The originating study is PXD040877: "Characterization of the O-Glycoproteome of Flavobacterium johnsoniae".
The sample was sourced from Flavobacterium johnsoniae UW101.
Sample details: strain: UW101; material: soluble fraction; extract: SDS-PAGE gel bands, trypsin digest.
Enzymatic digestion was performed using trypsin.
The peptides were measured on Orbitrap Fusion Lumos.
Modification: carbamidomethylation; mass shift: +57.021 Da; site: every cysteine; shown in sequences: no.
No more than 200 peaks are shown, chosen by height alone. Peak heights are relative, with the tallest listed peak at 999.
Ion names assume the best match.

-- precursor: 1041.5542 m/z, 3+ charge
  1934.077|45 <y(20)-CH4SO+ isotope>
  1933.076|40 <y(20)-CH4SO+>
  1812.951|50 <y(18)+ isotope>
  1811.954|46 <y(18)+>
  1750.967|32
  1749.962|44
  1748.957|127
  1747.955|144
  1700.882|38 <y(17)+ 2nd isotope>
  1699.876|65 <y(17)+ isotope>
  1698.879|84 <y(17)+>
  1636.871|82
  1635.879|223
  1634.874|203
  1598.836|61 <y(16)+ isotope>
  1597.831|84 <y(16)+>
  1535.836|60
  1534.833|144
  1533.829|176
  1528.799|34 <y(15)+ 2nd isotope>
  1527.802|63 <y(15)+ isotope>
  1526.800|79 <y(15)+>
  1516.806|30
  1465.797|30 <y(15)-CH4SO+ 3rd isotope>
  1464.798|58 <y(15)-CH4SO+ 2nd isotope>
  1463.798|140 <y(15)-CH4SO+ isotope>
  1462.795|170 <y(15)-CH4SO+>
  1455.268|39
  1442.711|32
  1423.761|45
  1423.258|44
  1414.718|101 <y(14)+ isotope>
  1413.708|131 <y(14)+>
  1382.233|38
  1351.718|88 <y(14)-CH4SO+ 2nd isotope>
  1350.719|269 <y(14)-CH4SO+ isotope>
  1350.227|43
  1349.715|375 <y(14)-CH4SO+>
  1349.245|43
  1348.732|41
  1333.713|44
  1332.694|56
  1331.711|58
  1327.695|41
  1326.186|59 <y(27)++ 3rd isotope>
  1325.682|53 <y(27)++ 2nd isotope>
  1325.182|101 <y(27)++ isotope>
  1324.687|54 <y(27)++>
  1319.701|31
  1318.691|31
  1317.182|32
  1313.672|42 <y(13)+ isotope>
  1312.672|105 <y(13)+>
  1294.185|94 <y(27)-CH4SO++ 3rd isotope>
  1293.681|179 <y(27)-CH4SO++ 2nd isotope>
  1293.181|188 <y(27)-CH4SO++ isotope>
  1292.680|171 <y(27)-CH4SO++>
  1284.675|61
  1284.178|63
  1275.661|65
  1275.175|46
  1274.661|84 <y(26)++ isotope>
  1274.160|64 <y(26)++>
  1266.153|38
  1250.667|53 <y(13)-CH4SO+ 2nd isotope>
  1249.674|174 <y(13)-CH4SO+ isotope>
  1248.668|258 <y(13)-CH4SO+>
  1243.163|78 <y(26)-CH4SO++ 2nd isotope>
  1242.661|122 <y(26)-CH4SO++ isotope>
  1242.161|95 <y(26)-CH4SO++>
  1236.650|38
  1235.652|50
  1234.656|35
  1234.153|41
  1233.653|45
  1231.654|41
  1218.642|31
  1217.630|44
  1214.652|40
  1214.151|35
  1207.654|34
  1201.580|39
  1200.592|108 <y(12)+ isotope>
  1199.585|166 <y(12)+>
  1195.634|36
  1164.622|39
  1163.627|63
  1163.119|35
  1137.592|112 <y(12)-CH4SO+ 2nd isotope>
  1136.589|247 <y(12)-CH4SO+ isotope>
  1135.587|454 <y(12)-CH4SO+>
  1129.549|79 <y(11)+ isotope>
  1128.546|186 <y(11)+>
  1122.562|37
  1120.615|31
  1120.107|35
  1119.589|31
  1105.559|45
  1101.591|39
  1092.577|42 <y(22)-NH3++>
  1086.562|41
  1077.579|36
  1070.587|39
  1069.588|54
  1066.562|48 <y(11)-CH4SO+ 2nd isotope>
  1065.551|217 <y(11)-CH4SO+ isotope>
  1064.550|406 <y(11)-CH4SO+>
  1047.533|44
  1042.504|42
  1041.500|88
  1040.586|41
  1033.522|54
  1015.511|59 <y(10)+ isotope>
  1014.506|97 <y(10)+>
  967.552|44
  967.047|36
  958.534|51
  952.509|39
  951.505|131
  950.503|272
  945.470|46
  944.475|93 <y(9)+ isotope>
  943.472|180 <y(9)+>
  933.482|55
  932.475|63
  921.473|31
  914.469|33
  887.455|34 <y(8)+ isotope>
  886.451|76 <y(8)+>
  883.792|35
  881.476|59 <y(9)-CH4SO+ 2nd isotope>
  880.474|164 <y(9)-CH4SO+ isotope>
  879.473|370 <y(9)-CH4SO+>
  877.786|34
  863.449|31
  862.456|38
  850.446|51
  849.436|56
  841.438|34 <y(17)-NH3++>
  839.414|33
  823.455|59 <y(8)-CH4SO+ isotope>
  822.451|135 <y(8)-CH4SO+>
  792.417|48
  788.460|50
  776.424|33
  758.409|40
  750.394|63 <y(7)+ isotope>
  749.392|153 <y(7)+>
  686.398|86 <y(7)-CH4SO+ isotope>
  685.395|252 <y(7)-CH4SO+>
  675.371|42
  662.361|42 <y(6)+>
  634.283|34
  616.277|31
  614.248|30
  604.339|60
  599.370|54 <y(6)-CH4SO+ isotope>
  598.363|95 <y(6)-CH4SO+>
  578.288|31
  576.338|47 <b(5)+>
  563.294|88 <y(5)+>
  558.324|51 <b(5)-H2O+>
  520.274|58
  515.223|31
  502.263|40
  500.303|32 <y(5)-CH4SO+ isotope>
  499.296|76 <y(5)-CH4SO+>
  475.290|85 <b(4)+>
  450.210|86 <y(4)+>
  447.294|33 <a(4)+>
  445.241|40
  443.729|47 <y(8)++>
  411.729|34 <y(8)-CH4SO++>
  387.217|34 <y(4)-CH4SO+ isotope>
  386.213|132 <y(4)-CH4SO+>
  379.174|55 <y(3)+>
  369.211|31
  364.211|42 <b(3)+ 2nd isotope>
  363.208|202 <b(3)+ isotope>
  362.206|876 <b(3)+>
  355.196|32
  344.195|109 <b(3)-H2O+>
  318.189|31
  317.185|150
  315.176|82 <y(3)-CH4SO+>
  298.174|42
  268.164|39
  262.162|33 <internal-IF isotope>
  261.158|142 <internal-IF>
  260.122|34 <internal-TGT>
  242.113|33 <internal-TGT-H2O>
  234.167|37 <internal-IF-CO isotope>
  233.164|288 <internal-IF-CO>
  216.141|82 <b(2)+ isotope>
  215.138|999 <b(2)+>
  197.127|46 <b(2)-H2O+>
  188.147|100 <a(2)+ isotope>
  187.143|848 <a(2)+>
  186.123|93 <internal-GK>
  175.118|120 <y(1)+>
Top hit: TIFITGTSTGFGKLTALTLANAGHSVIAGM(+15.99)R (confident, 99%)
PTMs: oxidation on M30; Error: -6.0 ppm; Matched intensity: 71%; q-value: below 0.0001; Residues the ladder does not order: T1-I2, G6-K13, G29-M30